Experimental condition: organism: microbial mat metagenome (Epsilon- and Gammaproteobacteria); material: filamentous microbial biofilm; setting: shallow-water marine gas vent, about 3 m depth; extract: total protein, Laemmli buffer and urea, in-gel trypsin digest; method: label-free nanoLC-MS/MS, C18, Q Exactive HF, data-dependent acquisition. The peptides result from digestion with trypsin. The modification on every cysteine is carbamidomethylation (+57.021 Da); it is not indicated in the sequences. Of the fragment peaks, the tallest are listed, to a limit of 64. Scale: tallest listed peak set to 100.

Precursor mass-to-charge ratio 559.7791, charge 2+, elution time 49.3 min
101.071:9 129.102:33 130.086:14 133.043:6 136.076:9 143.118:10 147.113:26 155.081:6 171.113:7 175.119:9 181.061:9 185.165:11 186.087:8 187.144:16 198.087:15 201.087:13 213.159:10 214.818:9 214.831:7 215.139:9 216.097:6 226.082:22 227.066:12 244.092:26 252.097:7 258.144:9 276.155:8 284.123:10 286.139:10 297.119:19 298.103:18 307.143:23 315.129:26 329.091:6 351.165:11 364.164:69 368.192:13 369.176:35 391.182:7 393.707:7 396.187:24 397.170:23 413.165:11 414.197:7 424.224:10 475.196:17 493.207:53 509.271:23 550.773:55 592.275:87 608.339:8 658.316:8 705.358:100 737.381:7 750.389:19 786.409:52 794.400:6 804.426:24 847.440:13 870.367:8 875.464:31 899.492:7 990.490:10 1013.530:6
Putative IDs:
1) QDAVIVEGCK (prob. 99%)
Modified residues: only the fixed ones
Molecular formula: C46H79N13O17S
Precursor mass error: -0.1 ppm
Bond coverage: 9 of 9
Neutral mass: 1117.544 Da
Fragment matches: y6 at 705.358, y5 at 592.275, y3 at 364.164, prec-H2O^2+ at 550.773, y4 at 493.207, y7-H2O at 786.409, y1-H2O at 129.102, y8 at 875.464, y1 at 147.113, b3 at 315.129, b2 at 244.092, b4-H2O at 396.187, y7 at 804.426, y2 at 307.143, b4-NH3 at 397.170, b5-H2O at 509.271, b2-H2O at 226.082, b3-H2O at 297.119, b3-NH3 at 298.103, y4-H2O at 475.196, y1-NH3 at 130.086, b2-NH3 at 227.066, int VI-CO at 185.165, int AV-CO at 143.118, int VI at 213.159, int DAV at 286.139, y9 at 990.490, a1 at 101.071, b6-H2O at 608.339, b4 at 414.197, y7-H2O^2+ at 393.707, int AV at 171.113, b7-H2O at 737.381, a2 at 216.097, b8-H2O at 794.400, imm C(cam) at 133.043